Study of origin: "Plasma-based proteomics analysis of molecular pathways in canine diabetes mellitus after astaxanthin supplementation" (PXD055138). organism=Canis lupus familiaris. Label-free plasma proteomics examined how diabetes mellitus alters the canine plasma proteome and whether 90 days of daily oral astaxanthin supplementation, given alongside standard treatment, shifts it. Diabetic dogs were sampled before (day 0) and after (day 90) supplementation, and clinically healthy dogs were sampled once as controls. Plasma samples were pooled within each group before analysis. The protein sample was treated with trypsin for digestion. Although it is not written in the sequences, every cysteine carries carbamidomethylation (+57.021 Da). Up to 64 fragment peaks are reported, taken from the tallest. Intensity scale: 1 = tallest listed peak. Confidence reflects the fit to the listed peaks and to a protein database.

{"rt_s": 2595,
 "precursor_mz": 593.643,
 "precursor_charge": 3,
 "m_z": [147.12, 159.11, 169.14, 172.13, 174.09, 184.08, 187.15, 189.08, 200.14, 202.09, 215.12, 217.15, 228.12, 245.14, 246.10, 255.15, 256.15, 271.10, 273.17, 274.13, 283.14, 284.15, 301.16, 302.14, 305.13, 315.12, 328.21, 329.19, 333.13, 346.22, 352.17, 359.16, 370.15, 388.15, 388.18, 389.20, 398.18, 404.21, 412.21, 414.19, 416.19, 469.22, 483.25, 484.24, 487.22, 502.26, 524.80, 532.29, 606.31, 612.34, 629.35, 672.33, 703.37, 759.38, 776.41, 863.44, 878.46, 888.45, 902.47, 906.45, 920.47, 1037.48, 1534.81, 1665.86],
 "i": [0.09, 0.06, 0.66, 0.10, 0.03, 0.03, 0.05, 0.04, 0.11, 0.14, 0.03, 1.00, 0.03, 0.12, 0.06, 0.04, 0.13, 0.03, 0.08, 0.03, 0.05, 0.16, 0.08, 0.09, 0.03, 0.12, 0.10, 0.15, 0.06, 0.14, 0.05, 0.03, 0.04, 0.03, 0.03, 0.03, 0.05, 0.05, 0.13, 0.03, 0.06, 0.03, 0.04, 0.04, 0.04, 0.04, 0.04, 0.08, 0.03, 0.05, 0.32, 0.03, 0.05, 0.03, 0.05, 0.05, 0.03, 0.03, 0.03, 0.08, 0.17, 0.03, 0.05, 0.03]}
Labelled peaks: 346.22 (y3 +QAK); 532.29 (y4 +W); 629.35 (y5 +P); 776.41 (y6 +F); 863.44 (y7 +S); 920.47 (y8 +G); 524.80 (y9++ +K); 1534.81 (y15); 1665.86 (y16 +M); 245.14 (b2 +IM); 302.14 (b3 +G); 359.16 (b4 +G); 502.26 (b11++); 200.14 (y2-H2O); 328.21 (y3-H2O); 329.19 (y3-NH3); 612.34 (y5-NH3); 759.38 (y6-NH3); 902.47 (y8-H2O); 284.15 (b3-H2O); 217.15 (a2); 246.10 (internal MGG); 333.13 (internal MGGS)
Top candidate: IMGGSVDAKGSFPWQAK [confident, 99%]
Molecular formula: C80H123N21O23S
Calculated monoisotopic mass: 1777.8821 Da
Intensity explained: 51%
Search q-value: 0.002
Stretches of unproven order: S5-A8, Q15-K17